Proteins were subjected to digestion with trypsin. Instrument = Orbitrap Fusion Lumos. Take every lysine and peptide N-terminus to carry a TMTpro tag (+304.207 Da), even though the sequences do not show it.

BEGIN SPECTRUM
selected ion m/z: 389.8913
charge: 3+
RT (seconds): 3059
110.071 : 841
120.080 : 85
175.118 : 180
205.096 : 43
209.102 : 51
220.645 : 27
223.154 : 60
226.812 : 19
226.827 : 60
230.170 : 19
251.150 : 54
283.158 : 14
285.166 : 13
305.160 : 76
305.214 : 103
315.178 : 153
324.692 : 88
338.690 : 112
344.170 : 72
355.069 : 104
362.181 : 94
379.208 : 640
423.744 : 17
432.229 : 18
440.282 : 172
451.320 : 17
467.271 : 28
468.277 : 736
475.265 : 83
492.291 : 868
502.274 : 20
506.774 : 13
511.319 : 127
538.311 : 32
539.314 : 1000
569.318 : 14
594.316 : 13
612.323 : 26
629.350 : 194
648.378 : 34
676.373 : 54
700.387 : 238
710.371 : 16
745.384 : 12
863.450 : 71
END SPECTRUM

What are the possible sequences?
YAHLGFR
Certainty: 99%

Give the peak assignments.
110.071 = H immonium | 120.080 = F immonium | 175.118 = y1+ | 205.096 = internal GF | 209.102 = internal AH | 223.154 = internal HL-CO | 251.150 = internal HL | 305.160 = y2-NH3+ | 305.214 = cleaved tag | 315.178 = y5++ | 338.690 = b3++ | 362.181 = y3-NH3+ | 379.208 = y3+ | 423.744 = b5++ | 440.282 = a1+ | 468.277 = b1+ | 475.265 = y4-NH3+ | 492.291 = y4+ | 511.319 = a2+ | 539.314 = b2+ | 612.323 = y5-NH3+ | 629.350 = y5+ | 648.378 = a3+ | 676.373 = b3+ | 700.387 = y6+

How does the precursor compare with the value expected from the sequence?
Theory gives m/z 389.8913; the error is then 0.0 ppm.